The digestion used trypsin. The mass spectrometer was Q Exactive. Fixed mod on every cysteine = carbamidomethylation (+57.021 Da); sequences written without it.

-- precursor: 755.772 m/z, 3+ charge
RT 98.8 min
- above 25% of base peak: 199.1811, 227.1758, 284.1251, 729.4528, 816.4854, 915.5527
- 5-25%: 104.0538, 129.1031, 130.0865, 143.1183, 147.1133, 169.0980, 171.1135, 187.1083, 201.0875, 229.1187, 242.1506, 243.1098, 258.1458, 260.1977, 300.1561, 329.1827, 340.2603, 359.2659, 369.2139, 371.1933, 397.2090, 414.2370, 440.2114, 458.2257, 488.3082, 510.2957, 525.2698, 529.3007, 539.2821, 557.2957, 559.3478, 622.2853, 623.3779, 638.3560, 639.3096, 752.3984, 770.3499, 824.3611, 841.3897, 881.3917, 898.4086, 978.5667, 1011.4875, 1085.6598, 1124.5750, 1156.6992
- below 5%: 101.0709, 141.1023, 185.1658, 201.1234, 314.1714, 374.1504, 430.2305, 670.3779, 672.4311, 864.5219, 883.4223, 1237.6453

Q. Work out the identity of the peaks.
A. y1 +K = 147.1133; y2 +L = 260.1977; y3 +V = 359.2659; y4 +E = 488.3082; y5 +A = 559.3478; y6 +I = 672.4311; y7 +G = 729.4528; y8 +S = 816.4854; y9 +V = 915.5527; y11 +GL = 1085.6598; y12 +A = 1156.6992; b2 +II = 227.1758; b3 +I = 340.2603; b6 +PAD = 623.3779; b8 +IQ = 864.5219; b9 +N = 978.5667; y1-18 = 129.1031; y1-17 = 130.0865; a2 = 199.1811; internal-PA-28 = 141.1023; internal-GL-28 = 143.1183; internal-PA = 169.0980; internal-GL = 171.1135; internal-VS = 187.1083; internal-AE = 201.0875; internal-DI-28 = 201.1234; internal-DI = 229.1187; internal-IQ = 242.1506; internal-QN = 243.1098; internal-SGI = 258.1458; internal-PAD = 284.1251; internal-ADI = 300.1561; internal-IAE = 314.1714; internal-SGIA = 329.1827; internal-GIAE = 371.1933; internal-QNM = 374.1504; internal-IPAD = 397.2090; internal-PADIQ = 525.2698; internal-PADIQN = 639.3096; Imm-Q = 101.0709; Imm-M = 104.0538

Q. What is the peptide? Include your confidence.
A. IIIPADIQNMAGLVSGIAEVLK
Estimated confidence: 0.99
Close rivals: -

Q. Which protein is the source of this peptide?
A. Protein QmcA (HMPREF9195_01783, A0AA87TEC0, Treponema medium), residues 271 to 292.